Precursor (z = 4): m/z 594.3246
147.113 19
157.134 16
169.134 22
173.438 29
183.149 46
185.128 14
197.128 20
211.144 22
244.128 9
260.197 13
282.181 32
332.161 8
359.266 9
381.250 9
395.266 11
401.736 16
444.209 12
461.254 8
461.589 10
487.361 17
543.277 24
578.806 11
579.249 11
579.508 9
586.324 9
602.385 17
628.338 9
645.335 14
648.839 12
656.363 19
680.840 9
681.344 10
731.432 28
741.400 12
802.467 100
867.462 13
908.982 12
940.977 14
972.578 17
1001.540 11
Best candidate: VPLAIM[Oxidation]AQKETGM[Oxidation]GIAEDKVIK
Certainty: very high
Modifications: oxidation on M6 and oxidation on M13
Precursor error: +1.9 ppm
Bonds covered: 13 of 21
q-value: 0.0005
Protein: Aldehyde-alcohol dehydrogenase (adhE1, Q184F6)
Location: 52-73
Protein's organism: Clostridioides difficile
Measured neutral mass: 2373.269 Da
Fragment assignments: 147.113: y1, 260.197: y2, 359.266: y3, 487.361: y4, 602.385: y5, 731.432: y6, 802.467: y7, 401.736: y7^2, 972.578: y9, 867.462: y16^2, 940.977: y17^2, 197.128: b2, 381.250: b4, 628.338: b12^2, 908.982: y17-CH4SO^2, 169.134: a2, 157.134: int LA-CO, 183.149: int PL-CO, 185.128: int LA, 211.144: int PL, 244.128: int DK, 282.181: int PLA, 332.161: int AIM[Oxidation], 395.266: int PLAI, 444.209: int AEDK

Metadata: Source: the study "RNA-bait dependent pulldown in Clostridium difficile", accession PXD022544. Species sampled: Clostridioides difficile 630. Sample conditions: strain: 630; material: cell lysate; extract: RNA-bait pull-down eluate (streptavidin beads). Digestion enzyme: trypsin. The spectra come from Orbitrap Fusion, and fragmentation was by HCD.